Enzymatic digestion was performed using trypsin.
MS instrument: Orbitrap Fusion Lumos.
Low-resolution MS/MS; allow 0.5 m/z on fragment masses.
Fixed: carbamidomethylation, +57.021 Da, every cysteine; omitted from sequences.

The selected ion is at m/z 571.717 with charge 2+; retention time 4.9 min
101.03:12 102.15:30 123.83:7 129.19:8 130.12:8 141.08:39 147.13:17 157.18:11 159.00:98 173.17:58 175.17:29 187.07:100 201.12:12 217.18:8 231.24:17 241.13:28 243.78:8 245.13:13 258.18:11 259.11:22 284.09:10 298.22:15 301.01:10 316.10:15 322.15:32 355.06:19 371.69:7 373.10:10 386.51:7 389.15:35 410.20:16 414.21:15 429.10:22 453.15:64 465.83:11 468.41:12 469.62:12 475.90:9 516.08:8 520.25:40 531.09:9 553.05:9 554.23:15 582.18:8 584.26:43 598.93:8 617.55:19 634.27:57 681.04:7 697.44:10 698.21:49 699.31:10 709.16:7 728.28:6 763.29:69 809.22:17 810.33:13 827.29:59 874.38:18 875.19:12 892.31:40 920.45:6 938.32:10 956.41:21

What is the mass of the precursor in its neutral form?
A neutral mass of 1141.419 Da follows from (m/z − 1.00728) × 2.

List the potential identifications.
  GEEENMMM(ox)R (0.90)
  GEEENMM(ox)MR (0.05)
The site of the modification is ambiguous.

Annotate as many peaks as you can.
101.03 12 none
102.15 30 none
123.83 7 none
129.19 8 none
130.12 8 none
141.08 39 none
147.13 17 none
157.18 11 y1-H2O
159.00 98 a2
173.17 58 none
175.17 29 y1
187.07 100 b2
201.12 12 none
217.18 8 none
231.24 17 none
241.13 28 none
243.78 8 none
245.13 13 none
258.18 11 none
259.11 22 none
284.09 10 none
298.22 15 none
301.01 10 none
316.10 15 b3
322.15 32 y2
355.06 19 none
371.69 7 none
373.10 10 none
386.51 7 none
389.15 35 none
410.20 16 none
414.21 15 y6 2+
429.10 22 none
453.15 64 y3
465.83 11 none
468.41 12 none
469.62 12 none
475.90 9 none
516.08 8 none
520.25 40 none
531.09 9 none
553.05 9 none
554.23 15 none
582.18 8 none
584.26 43 y4
598.93 8 none
617.55 19 none
634.27 57 none
681.04 7 none
697.44 10 none
698.21 49 y5
699.31 10 y5 13C
709.16 7 none
728.28 6 none
763.29 69 none
809.22 17 none
810.33 13 none
827.29 59 y6
874.38 18 none
875.19 12 none
892.31 40 none
920.45 6 none
938.32 10 y7-H2O
956.41 21 y7

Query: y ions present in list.
y1, y2, y3, y4, y5, y6 and y7.

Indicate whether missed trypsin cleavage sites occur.
Missed sites: 0.

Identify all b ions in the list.
b2 and b3.